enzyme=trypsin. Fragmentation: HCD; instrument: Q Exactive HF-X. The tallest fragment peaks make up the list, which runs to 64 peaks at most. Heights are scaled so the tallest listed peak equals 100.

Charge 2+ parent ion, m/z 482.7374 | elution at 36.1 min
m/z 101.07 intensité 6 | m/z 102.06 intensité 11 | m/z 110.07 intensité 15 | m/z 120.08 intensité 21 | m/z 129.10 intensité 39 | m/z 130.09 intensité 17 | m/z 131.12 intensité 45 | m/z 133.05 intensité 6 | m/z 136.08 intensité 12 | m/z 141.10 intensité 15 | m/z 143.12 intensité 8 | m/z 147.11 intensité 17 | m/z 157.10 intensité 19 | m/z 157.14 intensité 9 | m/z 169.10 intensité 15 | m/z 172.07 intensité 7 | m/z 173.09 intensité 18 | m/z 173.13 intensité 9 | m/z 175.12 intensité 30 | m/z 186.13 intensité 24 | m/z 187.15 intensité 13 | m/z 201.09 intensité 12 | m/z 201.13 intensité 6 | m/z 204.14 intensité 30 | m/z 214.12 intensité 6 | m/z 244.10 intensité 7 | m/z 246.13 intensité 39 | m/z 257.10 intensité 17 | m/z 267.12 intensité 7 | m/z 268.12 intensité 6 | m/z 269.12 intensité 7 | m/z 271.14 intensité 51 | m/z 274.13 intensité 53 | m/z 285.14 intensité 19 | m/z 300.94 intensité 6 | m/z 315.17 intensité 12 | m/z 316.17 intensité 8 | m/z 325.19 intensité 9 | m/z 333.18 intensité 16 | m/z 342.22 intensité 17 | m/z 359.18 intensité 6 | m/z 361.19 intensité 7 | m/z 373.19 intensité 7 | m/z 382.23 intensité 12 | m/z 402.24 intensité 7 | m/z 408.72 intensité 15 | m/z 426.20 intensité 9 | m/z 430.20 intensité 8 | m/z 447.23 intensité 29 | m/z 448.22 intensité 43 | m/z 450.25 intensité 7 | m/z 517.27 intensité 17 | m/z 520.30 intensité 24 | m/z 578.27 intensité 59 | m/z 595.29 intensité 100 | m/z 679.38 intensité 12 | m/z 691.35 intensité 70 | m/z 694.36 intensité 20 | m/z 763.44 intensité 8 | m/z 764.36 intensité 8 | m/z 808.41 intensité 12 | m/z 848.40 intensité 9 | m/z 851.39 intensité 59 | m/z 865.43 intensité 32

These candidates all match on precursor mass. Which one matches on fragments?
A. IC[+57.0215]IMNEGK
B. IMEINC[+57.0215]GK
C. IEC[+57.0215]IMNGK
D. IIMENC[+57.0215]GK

Best fit: A

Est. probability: 90%
Fragment ions: 102.06 immonium E | 129.10 y1-H2O | 130.09 y1-NH3 | 133.05 immonium C(cam) | 147.11 y1 | 186.13 y2-H2O | 204.14 y2 | 246.13 a2 | 274.13 b2 | 315.17 y3-H2O | 333.18 y3 | 359.18 internal IMN | 426.20 y7 2+ | 430.20 y4-NH3 | 447.23 y4 | 578.27 y5 | 691.35 y6 | 851.39 y7